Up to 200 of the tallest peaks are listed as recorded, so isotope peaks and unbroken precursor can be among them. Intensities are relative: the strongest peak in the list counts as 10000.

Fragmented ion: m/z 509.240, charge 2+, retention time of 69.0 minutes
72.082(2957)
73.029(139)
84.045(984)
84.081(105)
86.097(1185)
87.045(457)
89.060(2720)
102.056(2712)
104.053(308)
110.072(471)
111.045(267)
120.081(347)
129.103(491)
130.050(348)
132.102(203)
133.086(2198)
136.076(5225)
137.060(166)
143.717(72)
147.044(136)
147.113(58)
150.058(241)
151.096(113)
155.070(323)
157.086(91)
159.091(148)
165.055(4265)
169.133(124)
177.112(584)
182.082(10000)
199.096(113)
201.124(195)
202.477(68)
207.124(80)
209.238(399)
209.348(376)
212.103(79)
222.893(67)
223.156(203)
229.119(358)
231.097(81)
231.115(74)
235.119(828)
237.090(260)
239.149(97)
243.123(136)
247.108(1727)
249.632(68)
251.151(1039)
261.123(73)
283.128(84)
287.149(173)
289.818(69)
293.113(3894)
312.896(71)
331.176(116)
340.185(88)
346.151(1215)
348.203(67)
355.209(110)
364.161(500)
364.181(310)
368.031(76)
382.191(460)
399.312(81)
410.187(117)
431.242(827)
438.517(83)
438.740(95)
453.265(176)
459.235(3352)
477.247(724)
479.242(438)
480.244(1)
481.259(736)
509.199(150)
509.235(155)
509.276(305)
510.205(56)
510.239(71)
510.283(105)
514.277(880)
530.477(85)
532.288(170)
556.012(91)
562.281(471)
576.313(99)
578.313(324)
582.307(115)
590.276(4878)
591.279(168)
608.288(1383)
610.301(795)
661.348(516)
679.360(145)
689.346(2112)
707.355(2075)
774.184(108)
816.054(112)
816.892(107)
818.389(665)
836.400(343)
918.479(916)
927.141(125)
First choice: EPHLMVEY
Posterior probability: 0.95
Elemental formula: C46H68N10O14S; Calculated mass: 1016.4637 Da; Cleavages seen: 5 of 7; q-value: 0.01; Taxon: Homo sapiens; Residues whose order the peaks leave open: E1-H3
Peak identities:
V immonium	72.082
E-H2O immonium	84.045
L/I immonium	86.097
a1	102.056
M immonium	104.053
H immonium	110.072
Y immonium	136.076
y1	182.082
internal-VE-CO	201.124
internal-PH-CO	207.124
internal-HL-CO	223.156
internal-VE	229.119
internal-MV	231.115
internal-PH	235.119
internal-HL	251.151
y2-H2O	293.113
b3-H2O	346.151
internal-PHL	348.203
b3	364.161
internal-HLM	382.191
b4-H2O	459.235
b4	477.247
internal-PHLM	479.242
internal-PHLM isotope	480.244
internal-HLMV	481.259
internal-PHLMV	578.313
b5-H2O	590.276
b5-H2O isotope	591.279
b5	608.288
a6	679.360
b6-H2O	689.346
b6	707.355
b7-H2O	818.389
b7	836.400

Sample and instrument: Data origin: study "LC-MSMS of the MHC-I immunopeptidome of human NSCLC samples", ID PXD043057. Origin (species): Homo sapiens. Recorded for this sample: material: lung tumor tissue; clinical group: non-small cell lung carcinoma; extract: MHC class I immunoprecipitation (W6/32), eluted peptides. The workflow contained no protease digestion step. Mass spectrometer used: orbitrap.